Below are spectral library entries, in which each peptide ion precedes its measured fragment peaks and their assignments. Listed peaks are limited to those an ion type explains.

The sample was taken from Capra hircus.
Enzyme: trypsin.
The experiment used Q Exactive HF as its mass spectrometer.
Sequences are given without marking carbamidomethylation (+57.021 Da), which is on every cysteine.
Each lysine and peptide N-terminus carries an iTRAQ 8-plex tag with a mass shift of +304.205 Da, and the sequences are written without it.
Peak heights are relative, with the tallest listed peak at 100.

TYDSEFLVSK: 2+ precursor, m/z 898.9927
305.212, int 28.93 = whole tag
406.257, int 44.32 = b1
451.317, int 48.06 = y1
538.346, int 86.33 = y2
569.317, int 23.71 = b2
637.406, int 28.52 = y3
684.349, int 100.00 = b3
1047.489, int 94.22 = b6
1160.575, int 45.69 = b7
Probability correct: 99%